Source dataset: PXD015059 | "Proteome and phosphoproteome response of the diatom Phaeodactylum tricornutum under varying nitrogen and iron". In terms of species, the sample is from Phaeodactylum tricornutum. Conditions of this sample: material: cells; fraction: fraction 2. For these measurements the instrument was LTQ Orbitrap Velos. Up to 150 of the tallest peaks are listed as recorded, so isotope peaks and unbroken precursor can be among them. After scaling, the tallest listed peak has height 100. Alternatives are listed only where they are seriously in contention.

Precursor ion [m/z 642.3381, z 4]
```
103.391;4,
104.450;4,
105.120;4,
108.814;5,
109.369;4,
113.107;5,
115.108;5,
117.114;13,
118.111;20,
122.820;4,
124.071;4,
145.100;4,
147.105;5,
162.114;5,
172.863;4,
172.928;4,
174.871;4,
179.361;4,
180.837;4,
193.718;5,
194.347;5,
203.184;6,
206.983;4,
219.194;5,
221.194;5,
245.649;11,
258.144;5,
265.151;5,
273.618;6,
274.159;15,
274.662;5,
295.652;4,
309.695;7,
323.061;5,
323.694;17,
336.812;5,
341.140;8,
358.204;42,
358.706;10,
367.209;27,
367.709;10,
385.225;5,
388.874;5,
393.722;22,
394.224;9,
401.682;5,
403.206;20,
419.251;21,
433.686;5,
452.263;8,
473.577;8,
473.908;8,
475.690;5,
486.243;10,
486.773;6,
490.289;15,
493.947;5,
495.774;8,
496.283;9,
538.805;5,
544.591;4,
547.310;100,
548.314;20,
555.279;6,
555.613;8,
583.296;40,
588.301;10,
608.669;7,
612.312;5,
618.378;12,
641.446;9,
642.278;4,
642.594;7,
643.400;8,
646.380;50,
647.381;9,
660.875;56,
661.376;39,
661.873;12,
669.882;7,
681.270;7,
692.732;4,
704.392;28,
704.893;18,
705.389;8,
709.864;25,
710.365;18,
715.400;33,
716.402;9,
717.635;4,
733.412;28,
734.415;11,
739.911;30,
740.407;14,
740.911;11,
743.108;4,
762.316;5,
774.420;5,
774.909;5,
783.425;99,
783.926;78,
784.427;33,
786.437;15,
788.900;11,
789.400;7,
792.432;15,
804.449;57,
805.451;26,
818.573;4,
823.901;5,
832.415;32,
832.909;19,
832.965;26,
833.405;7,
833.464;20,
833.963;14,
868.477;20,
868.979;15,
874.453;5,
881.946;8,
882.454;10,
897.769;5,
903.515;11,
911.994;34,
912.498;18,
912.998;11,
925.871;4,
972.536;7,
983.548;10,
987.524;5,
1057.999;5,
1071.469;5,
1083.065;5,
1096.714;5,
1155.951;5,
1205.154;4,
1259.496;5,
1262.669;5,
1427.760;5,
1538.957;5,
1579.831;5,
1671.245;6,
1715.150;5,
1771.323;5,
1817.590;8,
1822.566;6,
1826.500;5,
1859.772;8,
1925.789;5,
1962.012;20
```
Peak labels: y4+ = 403.206, y6+ +PT[Phospho] = 681.270, y6++ = 341.140, y10++ = 709.864, y10+++ = 473.577, y12++ +AS = 788.900, y13++ +S = 832.415, y13+++ = 555.279, y14++ +V = 881.946, y14+++ = 588.301, b1+ +[iTRAQ8plex]-N = 419.251, b2+ +A = 490.289, b3+ +G = 547.310, b4+ +V = 646.380, b5+ +S = 733.412, b6+ +A = 804.449, b7+ +V = 903.515, y5-H3PO4+ = 486.243, y6-H3PO4+ = 583.296, y10-H3PO4++ = 660.875, y11-H3PO4++ = 704.392, y12-H3PO4++ = 739.911, y13-H3PO4++ = 783.425, y13-NH3++ = 823.901, y14-H3PO4++ = 832.965, y15-H3PO4++ = 868.477, y16-H3PO4++ = 911.994, b5-H2O+ = 715.400, b6-H2O+ = 786.437, b8-H2O+ = 972.536, b15-NH3++ = 983.548, a4+ = 618.378, int VSA = 258.144, reporter ion = 113.107, reporter ion = 115.108, reporter ion = 117.114, reporter ion = 118.111, y10+++ isotope = 473.908, b3+ isotope = 548.314, y13+++ isotope = 555.613, b4+ isotope = 647.381, y10-H3PO4++ isotope = 661.376, y10-H3PO4++ 2nd isotope = 661.873, y11-H3PO4++ isotope = 704.893, y11-H3PO4++ 2nd isotope = 705.389, y10++ isotope = 710.365, b5-H2O+ isotope = 716.402, b5+ isotope = 734.415, y12-H3PO4++ isotope = 740.407, y12-H3PO4++ 2nd isotope = 740.911, y13-H3PO4++ isotope = 783.926, y13-H3PO4++ 2nd isotope = 784.427, y12++ isotope = 789.400, b6+ isotope = 805.451, y13++ isotope = 832.909, y13++ 2nd isotope = 833.405, y14-H3PO4++ isotope = 833.464, y14-H3PO4++ 2nd isotope = 833.963, y15-H3PO4++ isotope = 868.979, y14++ isotope = 882.454, y16-H3PO4++ isotope = 912.498, y16-H3PO4++ 2nd isotope = 912.998
Possible peptides:
- [iTRAQ8plex]-NAGVSAVSASPAK[iTRAQ8plex]HPT[Phospho]GGNR, probability 99%
Mods: an iTRAQ 8-plex tag on the N-terminus, an iTRAQ 8-plex tag on K13 and phosphorylation on T16
Mass error: -1.6 ppm
Matched intensity: 69%
Bond coverage: 11 of 19
Precursor neutral mass: 2565.323 Da
Residues whose order the peaks leave open: A9-S10, P11-H14, P15-T16, G17-R20